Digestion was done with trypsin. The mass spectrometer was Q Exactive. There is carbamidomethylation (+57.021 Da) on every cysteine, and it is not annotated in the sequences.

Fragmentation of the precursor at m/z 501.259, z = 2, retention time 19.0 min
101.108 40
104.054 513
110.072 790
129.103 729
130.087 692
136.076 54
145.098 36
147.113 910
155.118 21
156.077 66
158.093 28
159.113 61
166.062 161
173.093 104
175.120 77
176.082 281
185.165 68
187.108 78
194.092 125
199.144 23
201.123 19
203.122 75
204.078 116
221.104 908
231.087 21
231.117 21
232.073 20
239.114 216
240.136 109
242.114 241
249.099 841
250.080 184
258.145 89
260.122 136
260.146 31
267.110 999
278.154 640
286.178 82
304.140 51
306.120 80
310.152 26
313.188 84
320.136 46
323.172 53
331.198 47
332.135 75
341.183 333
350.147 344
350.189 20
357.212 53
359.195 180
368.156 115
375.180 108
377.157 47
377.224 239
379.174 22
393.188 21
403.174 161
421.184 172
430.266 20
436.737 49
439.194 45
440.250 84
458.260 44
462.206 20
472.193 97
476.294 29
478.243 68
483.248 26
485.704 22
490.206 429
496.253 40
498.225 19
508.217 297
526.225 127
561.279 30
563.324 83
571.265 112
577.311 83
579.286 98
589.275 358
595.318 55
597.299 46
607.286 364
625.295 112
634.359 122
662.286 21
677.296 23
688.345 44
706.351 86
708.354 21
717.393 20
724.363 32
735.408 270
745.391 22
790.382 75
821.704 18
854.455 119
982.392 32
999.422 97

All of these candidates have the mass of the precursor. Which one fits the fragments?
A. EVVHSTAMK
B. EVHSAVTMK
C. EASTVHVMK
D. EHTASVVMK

D, sequence EHTASVVMK. Totals of matched b and y ions: 4 for A, 4 for B, 6 for C and 14 for D.

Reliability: 0.99
Marked peaks: 101.108 -> immonium K; 104.054 -> immonium M; 110.072 -> immonium H; 129.103 -> y1-18; 130.087 -> y1-17; 145.098 -> internal-TA-28; 147.113 -> y1; 159.113 -> internal-SV-28; 173.093 -> internal-TA; 187.108 -> internal-SV; 199.144 -> internal-VV; 203.122 -> internal-VM-28; 231.117 -> internal-VM; 239.114 -> a2; 240.136 -> internal-ASV-18; 249.099 -> b2-18; 258.145 -> internal-ASV; 267.110 -> b2; 278.154 -> y2; 286.178 -> internal-SVV; 310.152 -> internal-HTA; 350.147 -> b3-18; 357.212 -> internal-ASVV; 359.195 -> internal-TASV; 368.156 -> b3; 377.224 -> y3; 421.184 -> b4-18; 436.737 -> y8^2+; 439.194 -> b4; 476.294 -> y4; 508.217 -> b5-18; 526.225 -> b5; 563.324 -> y5; 597.299 -> a6; 607.286 -> b6-18; 625.295 -> b6; 634.359 -> y6; 706.351 -> b7-18; 717.393 -> y7-18; 724.363 -> b7; 735.408 -> y7; 854.455 -> y8-18